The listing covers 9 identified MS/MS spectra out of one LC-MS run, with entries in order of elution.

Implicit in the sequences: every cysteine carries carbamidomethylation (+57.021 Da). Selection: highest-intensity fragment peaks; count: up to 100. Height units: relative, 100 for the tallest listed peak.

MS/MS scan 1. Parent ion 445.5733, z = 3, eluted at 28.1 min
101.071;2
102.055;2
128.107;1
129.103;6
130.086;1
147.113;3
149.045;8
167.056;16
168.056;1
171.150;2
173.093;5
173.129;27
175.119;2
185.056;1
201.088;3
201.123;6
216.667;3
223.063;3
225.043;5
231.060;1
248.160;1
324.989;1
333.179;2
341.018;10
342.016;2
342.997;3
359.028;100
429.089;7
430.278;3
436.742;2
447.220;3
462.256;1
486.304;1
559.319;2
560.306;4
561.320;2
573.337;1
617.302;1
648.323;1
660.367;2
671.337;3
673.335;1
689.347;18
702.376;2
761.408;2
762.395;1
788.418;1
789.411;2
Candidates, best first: {"RSATSTSASPTLR": "90%"}
PTMs: none
Error: +2.3 ppm
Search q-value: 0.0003
Protein's organism: Homo sapiens
Peak labels:
mz,ion
175.119,y1
486.304,y4
573.337,y5
673.335,b7-H2O
Probable co-eluting peptide: TVEINGEK, charge 2, m/z 445.24; its peaks: y1 147.113, b2 201.123, y3 333.179, y4 447.220, y5 560.306, y6 689.347, y7 788.418

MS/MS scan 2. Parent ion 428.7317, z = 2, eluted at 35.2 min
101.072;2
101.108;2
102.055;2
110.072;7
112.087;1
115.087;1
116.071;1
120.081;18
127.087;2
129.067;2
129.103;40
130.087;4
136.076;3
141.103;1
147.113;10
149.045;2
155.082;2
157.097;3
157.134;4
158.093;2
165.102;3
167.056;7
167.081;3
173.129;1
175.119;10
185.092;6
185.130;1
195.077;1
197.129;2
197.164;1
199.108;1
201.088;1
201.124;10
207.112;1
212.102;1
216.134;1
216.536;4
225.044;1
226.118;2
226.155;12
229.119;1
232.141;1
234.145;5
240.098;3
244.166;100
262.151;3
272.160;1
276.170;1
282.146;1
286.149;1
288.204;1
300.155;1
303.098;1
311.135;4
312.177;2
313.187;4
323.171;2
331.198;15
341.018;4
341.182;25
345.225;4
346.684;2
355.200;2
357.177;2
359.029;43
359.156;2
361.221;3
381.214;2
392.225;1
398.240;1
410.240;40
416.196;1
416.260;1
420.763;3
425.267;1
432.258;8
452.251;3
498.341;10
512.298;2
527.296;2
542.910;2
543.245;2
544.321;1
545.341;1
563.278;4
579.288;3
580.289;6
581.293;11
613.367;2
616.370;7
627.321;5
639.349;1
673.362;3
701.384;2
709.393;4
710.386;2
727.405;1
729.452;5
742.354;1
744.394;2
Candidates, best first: {"FKEAFSK": "90%"}
PTMs: none
Error: -0.2 ppm
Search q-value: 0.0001
Protein's organism: Homo sapiens
Peak labels:
mz,ion
101.108,immonium K
102.055,immonium E
120.081,immonium F
129.103,y1-H2O
130.087,y1-NH3
147.113,y1
216.134,y2-H2O
234.145,y2
276.170,b2
282.146,y5-H2O²⁺
346.684,y6-NH3²⁺
355.200,y6²⁺
381.214,y3
452.251,y4
563.278,y5-H2O
581.293,y5
709.393,y6

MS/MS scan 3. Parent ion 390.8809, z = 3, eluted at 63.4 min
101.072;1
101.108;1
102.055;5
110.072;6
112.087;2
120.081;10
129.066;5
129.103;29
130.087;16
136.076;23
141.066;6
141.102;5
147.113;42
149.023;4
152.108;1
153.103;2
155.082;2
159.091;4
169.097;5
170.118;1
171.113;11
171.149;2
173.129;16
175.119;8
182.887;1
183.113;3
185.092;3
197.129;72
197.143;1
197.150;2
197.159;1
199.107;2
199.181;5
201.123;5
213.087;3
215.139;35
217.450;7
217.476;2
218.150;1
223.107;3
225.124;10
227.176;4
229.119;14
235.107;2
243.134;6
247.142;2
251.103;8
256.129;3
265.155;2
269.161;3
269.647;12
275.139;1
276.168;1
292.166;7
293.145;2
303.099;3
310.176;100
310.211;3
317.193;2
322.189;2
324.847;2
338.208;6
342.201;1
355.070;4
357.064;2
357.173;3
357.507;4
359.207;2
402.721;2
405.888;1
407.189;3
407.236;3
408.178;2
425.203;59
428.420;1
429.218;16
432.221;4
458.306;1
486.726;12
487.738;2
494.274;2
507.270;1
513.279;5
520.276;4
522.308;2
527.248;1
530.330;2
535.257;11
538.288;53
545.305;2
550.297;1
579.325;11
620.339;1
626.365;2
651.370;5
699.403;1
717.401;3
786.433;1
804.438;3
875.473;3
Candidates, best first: {"TPPASPLHTHI": "90%"}
PTMs: none
Error: +1.3 ppm
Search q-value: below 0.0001
Protein's organism: Homo sapiens
Peak labels:
mz,ion
110.072,immonium H
171.113,a2
199.107,b2
269.161,y2
324.847,y9³⁺
359.207,y6²⁺
402.721,y7²⁺
507.270,y4
520.276,b10²⁺
699.403,y6-H2O
717.401,y6
786.433,y7-H2O
804.438,y7
875.473,y8

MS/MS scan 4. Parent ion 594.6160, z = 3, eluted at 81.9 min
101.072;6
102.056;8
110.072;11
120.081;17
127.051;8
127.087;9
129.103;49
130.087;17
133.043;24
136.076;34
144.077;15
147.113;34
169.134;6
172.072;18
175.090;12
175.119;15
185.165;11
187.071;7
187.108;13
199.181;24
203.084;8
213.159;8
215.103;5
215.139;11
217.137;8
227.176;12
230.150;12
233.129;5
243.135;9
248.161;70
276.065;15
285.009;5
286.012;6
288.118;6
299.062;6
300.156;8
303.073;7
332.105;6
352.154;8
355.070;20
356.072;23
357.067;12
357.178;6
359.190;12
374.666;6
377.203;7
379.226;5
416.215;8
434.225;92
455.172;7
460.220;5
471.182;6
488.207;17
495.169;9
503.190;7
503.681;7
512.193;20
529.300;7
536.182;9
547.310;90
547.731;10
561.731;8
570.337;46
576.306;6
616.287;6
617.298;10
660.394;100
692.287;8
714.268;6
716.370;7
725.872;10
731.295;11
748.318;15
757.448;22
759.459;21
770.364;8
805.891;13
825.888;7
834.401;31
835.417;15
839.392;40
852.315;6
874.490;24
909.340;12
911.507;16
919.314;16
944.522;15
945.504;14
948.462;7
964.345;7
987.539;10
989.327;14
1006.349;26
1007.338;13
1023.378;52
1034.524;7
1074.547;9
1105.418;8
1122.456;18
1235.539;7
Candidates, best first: {"NGCRPYCDVLIGETK": "99%"}
PTMs: only the fixed ones
Error: +1.4 ppm
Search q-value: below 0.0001
Protein's organism: Homo sapiens
Peak labels:
mz,ion
102.056,immonium E
129.103,y1-H2O
130.087,y1-NH3
133.043,immonium C(cam)
136.076,immonium Y
144.077,a2
147.113,y1
172.072,b2
185.165,internal VL-CO
187.071,internal GE
187.108,internal DV-CO
199.181,internal LI-CO
213.159,internal VL
215.103,internal DV
227.176,internal LI
230.150,y2-H2O
248.161,y2
276.065,internal CD
288.118,internal GET
300.156,internal IGE
332.105,b3
359.190,y3-H2O
374.666,b6²⁺
377.203,y3
416.215,y4-H2O
434.225,y4
471.182,b4-NH3
488.207,b4
503.190,b8-H2O²⁺
503.681,b8-NH3²⁺
512.193,b8²⁺
529.300,y5-H2O
536.182,internal PYCD
547.310,y5
561.731,b9²⁺
660.394,y6
725.872,y12²⁺
731.295,b6-NH3
748.318,b6
759.459,y7
805.891,y13²⁺
825.888,y14-NH3²⁺
834.401,y14²⁺
874.490,y8
1006.349,b8-NH3
1023.378,b8
1034.524,y9
1105.418,b9-NH3
1122.456,b9
1235.539,b10

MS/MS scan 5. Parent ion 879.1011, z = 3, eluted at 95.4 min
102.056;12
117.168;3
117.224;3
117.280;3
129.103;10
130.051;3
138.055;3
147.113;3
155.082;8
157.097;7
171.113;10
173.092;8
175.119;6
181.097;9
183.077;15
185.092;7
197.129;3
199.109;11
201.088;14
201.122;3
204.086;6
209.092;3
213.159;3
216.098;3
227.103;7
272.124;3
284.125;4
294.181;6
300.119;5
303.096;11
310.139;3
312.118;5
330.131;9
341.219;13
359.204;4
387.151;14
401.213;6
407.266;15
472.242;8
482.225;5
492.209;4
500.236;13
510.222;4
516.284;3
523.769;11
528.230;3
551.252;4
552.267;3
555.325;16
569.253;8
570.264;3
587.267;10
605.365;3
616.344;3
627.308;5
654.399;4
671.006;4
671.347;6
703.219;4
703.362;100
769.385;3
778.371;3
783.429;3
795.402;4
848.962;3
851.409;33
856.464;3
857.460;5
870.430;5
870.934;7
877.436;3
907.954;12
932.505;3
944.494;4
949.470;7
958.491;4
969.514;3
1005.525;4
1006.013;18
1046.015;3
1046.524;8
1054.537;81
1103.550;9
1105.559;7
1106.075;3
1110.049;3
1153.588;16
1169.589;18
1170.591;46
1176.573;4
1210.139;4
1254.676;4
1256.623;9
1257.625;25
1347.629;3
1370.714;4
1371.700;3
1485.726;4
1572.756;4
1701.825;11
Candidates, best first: {"EAEPTPPVLPDEEKGPPGPAPEPER": "99%"}
PTMs: none
Error: +0.1 ppm
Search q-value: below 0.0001
Protein's organism: Homo sapiens
Peak labels:
mz,ion
102.056,a1
173.092,a2
175.119,y1
183.077,b2-H2O
201.088,b2
294.181,internal PPV
312.118,b3-H2O
330.131,b3
401.213,y3
407.266,internal PPVL
500.236,a5
510.222,b5-H2O
523.769,y10²⁺
528.230,b5
605.365,internal PTPPVL
627.308,y5
778.371,y7-NH3
795.402,y7
851.409,y16²⁺
907.954,y17²⁺
949.470,y9
1006.013,y19²⁺
1046.015,y20-NH3²⁺
1046.524,y10
1054.537,y20²⁺
1103.550,y11
1153.588,y22²⁺
1572.756,b15-NH3
1701.825,y16

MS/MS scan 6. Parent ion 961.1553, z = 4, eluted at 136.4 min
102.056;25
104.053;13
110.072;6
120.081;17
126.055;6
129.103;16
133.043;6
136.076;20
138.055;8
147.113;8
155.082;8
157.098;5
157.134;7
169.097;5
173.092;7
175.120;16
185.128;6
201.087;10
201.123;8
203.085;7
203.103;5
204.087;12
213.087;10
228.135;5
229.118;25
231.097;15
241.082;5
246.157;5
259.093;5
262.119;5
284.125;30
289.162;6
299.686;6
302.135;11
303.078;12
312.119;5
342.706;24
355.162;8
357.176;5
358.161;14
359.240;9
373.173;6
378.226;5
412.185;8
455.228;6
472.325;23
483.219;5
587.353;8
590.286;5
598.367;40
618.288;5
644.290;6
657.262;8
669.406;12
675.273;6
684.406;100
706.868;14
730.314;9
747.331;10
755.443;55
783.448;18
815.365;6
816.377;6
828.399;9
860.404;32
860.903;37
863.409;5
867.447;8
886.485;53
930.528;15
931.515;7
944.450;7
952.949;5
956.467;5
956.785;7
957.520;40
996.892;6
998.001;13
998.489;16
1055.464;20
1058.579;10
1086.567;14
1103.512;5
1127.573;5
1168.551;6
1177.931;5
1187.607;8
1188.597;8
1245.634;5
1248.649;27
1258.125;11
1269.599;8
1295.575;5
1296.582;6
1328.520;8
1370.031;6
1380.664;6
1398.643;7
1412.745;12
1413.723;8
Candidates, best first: {"IDEPSTPYHSMMGDDEDACSDTEATEAMAPDILAR": "90%"}
PTMs: only the fixed ones
Error: +4.5 ppm
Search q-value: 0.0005
Protein's organism: Homo sapiens
Peak labels:
mz,ion
102.056,immonium E
104.053,immonium M
110.072,immonium H
133.043,immonium C(cam)
136.076,immonium Y
175.120,y1
201.123,a2
229.118,b2
246.157,y2
284.125,internal APD
302.135,internal TEA
342.706,y6²⁺
358.161,b3
359.240,y3
373.173,internal ATEA
378.226,y7²⁺
472.325,y4
587.353,y5
684.406,y6
755.443,y7
886.485,y8
957.520,y9
1086.567,y10
1187.607,y11

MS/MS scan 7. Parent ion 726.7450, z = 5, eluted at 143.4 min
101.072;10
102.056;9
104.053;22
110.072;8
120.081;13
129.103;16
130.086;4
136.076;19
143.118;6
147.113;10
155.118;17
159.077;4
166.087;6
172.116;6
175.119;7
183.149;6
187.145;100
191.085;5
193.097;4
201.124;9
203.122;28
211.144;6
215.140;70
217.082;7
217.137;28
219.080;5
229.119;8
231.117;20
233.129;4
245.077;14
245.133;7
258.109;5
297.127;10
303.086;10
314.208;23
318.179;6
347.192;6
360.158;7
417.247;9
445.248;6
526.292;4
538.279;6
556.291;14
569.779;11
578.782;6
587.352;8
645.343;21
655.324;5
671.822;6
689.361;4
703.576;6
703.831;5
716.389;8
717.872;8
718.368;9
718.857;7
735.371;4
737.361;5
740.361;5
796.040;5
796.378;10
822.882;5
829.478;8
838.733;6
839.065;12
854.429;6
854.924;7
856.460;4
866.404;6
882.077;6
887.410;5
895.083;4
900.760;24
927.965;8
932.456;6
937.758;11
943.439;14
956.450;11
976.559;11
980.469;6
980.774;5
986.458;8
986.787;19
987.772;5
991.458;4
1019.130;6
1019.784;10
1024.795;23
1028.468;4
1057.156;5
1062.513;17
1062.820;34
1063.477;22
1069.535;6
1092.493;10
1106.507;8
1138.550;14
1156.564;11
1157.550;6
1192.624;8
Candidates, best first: {"TLVMLDEQGEQLDRVEEGMNHINQDMKEAEK": "99%"}
PTMs: none
Error: +2.2 ppm
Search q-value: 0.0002
Protein's organism: Homo sapiens
Peak labels:
mz,ion
101.072,immonium Q
102.056,immonium E
104.053,immonium M
110.072,immonium H
129.103,y1-H2O
130.086,y1-NH3
147.113,y1
187.145,a2
215.140,b2
314.208,b3
347.192,y3
360.158,internal MLD
445.248,b4
671.822,y11²⁺
735.371,y6
796.040,y20³⁺
796.378,y20³⁺ iso1
822.882,y14²⁺
838.733,y21³⁺
839.065,y21³⁺ iso1
887.410,y15²⁺
900.760,y23³⁺
943.439,y24³⁺
986.458,y25³⁺
986.787,y25³⁺ iso1
1024.795,y26³⁺
1092.493,y9

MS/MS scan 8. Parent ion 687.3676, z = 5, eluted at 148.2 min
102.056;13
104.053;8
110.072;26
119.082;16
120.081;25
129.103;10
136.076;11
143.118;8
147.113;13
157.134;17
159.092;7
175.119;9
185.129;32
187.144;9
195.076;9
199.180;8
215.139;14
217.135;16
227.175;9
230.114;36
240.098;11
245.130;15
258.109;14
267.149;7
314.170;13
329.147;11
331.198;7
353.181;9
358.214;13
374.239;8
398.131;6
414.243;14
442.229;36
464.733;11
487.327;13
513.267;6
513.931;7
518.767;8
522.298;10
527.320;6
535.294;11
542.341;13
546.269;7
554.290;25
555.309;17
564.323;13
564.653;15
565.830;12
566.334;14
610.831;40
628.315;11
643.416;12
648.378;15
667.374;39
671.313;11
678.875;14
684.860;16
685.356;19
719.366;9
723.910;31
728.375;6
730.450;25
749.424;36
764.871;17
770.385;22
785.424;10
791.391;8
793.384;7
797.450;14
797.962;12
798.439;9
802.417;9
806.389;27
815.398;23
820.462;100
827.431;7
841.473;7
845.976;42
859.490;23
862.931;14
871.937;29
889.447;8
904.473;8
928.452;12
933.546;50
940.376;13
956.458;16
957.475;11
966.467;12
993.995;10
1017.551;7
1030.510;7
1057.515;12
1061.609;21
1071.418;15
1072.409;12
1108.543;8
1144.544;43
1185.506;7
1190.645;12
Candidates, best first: {"NELHSALQHPQLCTLPFLILANHQDKPAAR": "99%"}
PTMs: only the fixed ones
Error: +3.8 ppm
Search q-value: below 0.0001
Protein's organism: Homo sapiens
Peak labels:
mz,ion
102.056,immonium E
110.072,immonium H
120.081,immonium F
175.119,y1
358.214,internal LPF
414.243,y4
487.327,internal FLIL
518.767,y9²⁺
542.341,y5
554.290,y10²⁺
564.323,y15³⁺
564.653,y15³⁺ iso1
610.831,y11²⁺
628.315,b11²⁺
667.374,y12²⁺
684.860,b12²⁺
685.356,b12²⁺ iso1
723.910,y13²⁺
764.871,b13²⁺
785.424,y7
797.450,y14²⁺
806.389,b14-H2O²⁺
815.398,b14²⁺
845.976,y15²⁺
862.931,b15-H2O²⁺
871.937,b15²⁺
904.473,y8-H2O
993.995,b17²⁺
1030.510,b9
1190.645,b21-NH3²⁺

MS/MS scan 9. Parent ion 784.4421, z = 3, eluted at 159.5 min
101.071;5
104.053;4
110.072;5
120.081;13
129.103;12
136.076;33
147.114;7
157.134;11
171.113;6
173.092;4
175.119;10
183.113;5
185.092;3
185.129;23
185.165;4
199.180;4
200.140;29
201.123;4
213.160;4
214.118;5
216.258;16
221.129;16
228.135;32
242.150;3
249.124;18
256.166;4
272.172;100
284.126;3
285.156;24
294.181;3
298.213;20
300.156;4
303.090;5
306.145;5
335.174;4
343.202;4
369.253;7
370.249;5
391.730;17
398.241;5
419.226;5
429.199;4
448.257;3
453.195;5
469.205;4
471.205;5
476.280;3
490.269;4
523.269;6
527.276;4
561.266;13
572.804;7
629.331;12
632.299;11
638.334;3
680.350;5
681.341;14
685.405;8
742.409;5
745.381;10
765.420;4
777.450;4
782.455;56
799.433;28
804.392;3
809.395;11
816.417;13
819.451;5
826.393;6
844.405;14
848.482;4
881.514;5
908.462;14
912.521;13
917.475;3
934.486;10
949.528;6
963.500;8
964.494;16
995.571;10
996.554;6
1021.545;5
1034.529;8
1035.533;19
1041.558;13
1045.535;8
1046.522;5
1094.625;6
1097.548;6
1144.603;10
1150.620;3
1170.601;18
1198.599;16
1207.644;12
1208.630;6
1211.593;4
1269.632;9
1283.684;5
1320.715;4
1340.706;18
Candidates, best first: {"GEINFKDIQVIVNVPPTIQAR": "98%"}
PTMs: none
Error: +1.5 ppm
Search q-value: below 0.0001
Protein's organism: Homo sapiens
Peak labels:
mz,ion
101.071,immonium Q
120.081,immonium F
175.119,y1
300.156,b3
343.202,y6²⁺
391.730,y7²⁺
523.269,b9²⁺
561.266,b5
572.804,b10²⁺
685.405,y6
765.420,y7-NH3
782.455,y7
804.392,b7
881.514,y8
917.475,b8
995.571,y9
1045.535,b9
1094.625,y10
1144.603,b10

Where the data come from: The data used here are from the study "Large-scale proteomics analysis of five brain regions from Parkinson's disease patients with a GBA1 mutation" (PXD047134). This one is from Homo sapiens. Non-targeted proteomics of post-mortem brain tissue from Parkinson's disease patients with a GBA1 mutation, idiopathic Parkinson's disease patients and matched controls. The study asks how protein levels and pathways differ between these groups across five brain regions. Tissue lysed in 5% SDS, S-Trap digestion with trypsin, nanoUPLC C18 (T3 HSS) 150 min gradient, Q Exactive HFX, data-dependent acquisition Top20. Recorded for this sample: material: brain tissue; clinical group: idiopathic Parkinson's disease. Digested with trypsin. Fragment ions were generated by HCD.